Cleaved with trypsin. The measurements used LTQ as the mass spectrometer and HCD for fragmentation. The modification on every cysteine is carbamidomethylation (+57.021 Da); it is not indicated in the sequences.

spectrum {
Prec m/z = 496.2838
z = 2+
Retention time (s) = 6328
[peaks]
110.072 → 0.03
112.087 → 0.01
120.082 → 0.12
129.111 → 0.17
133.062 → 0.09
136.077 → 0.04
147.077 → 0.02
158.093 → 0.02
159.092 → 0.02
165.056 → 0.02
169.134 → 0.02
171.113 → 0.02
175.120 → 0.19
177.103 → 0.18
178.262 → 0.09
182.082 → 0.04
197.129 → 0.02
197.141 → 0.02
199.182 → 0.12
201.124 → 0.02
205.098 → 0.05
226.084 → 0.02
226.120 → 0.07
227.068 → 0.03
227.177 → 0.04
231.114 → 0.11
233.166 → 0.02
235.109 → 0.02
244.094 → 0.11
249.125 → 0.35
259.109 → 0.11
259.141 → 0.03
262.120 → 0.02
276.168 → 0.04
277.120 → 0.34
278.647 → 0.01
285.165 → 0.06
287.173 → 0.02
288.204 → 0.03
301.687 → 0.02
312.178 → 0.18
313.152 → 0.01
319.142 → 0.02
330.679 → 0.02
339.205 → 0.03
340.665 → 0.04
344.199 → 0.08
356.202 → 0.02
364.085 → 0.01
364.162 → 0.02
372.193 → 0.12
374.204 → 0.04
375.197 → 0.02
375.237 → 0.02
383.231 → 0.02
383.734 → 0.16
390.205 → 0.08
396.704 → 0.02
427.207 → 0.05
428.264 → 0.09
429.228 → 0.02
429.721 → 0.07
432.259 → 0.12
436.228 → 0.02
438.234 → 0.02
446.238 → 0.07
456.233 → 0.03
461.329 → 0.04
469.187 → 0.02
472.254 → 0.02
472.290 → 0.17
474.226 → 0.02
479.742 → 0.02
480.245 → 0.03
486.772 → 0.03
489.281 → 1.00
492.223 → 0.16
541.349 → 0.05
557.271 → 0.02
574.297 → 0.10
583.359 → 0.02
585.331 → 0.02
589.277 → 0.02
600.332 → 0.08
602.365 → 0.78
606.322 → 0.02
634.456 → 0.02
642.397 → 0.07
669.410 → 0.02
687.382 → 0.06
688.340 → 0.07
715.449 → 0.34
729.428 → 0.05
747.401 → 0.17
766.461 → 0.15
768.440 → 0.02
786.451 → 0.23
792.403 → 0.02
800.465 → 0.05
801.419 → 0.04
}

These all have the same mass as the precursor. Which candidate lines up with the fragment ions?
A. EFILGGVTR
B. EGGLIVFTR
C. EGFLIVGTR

The answer is A, EFILGGVTR.

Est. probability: 0.99
Marked peaks: 175.120 -> y_1 +R | 276.168 -> y_2 +T | 375.237 -> y_3 +V | 432.259 -> y_4 +G | 489.281 -> y_5 +G | 602.365 -> y_6 +L | 301.687 -> y_6++ | 715.449 -> y_7 +I | 277.120 -> b_2 +EF | 390.205 -> b_3 +I | 158.093 -> y_1-NH3 | 259.141 -> y_2-NH3 | 472.254 -> y_5-NH3 | 259.109 -> b_2-H2O | 372.193 -> b_3-H2O | 249.125 -> a_2 | 171.113 -> internal LG | 199.182 -> internal IL-CO | 201.124 -> internal VT | 227.177 -> internal IL | 112.087 -> R-NH3 immonium | 120.082 -> F immonium
Likely co-fragmented peptide: GFGSGLPSLR [z=2] - 205.098 -> b_2 | 262.120 -> b_3 | 288.204 -> y_2 | 472.290 -> y_4 | 642.397 -> y_6 | 729.428 -> y_7 | 786.451 -> y_8